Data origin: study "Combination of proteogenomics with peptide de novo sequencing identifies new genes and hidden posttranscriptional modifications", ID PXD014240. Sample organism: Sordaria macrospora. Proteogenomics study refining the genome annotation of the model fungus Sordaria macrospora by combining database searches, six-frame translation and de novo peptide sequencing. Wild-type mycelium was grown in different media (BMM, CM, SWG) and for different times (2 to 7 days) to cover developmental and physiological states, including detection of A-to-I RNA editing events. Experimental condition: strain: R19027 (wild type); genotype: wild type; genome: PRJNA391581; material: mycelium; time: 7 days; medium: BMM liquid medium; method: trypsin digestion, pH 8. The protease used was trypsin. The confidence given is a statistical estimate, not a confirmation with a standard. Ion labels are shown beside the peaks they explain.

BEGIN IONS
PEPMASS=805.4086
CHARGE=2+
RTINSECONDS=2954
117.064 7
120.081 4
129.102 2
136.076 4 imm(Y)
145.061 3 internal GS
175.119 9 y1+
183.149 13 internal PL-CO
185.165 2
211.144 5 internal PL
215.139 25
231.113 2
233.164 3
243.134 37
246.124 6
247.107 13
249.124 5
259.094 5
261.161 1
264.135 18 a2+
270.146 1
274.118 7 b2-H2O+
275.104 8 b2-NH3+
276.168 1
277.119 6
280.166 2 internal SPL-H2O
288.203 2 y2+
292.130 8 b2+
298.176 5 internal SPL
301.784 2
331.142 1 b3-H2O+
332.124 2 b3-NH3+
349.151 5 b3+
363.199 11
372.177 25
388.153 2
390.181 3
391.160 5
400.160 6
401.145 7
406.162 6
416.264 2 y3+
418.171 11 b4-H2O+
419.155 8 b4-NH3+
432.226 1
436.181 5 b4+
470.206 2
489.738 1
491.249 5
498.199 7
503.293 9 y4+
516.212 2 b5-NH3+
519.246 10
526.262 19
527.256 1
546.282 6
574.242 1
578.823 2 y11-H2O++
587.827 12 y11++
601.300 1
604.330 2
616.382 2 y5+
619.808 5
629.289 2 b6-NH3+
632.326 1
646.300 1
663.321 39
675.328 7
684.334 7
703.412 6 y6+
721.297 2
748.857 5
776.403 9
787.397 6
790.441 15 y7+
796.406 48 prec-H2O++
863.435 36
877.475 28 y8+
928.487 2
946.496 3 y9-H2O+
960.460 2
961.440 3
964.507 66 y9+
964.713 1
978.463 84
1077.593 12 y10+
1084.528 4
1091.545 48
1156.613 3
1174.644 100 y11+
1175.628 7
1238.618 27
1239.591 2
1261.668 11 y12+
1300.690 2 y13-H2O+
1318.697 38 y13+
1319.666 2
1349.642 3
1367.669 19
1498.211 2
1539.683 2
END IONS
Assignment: QYGSPLSSSSLSQLR (confidence 90%)
Monoisotopic mass: 1608.8107 Da
Matched intensity: 45%
Backbone bonds with an ion: 13 of 14
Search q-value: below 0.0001
Organism: Sordaria macrospora
Probably mixed in: LEEFIDSIHYSTR (2+), giving b2+ 243.13, y2+ 276.17, y3+ 363.20, b3+ 372.18, b4+ 519.25, y4+ 526.26, b5+ 632.33, y5+ 663.32, y6+ 776.40, y7+ 863.44, y8+ 978.46, b9+ 1084.53, y9+ 1091.55, y10+ 1238.62, y11+ 1367.67